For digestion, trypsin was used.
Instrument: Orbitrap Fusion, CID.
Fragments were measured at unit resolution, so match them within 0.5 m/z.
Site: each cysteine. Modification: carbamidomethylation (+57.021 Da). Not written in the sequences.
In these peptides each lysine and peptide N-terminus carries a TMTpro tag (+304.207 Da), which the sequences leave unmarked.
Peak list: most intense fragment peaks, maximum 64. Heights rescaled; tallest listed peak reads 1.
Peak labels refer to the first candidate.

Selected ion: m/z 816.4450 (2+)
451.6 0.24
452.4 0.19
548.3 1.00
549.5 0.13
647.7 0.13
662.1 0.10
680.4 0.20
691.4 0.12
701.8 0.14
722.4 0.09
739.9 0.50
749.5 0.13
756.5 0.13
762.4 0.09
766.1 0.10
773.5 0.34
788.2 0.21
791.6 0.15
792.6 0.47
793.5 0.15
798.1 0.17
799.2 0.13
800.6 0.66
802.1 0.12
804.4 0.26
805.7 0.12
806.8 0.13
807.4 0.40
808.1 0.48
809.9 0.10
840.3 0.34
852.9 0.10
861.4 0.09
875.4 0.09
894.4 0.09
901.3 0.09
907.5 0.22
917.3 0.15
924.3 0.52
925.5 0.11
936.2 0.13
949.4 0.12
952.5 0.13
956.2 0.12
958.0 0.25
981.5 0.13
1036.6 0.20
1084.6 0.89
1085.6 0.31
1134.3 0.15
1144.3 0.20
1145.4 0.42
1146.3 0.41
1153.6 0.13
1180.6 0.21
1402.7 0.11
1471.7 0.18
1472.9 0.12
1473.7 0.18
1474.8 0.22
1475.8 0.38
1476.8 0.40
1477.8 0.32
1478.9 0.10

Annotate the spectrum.
y1 +K 451.6, y2 +P 548.3, y4 +PF 792.6, y5 +C 952.5, y8 +GGN 1180.6, b4 680.4, b5 +C 840.3, b7 +PF 1084.6, parent-H2O++ 807.4, y2 iso1 549.5, y4 iso1 793.5, b7 iso1 1085.6

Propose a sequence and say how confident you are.
FGGNCPFPK, 98%

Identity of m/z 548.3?
Peak at m/z 548.3, assigned y2: the last 2 residues (PK), charge 1+.

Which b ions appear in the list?
b4, b5 and b7.

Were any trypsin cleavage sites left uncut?
It has none.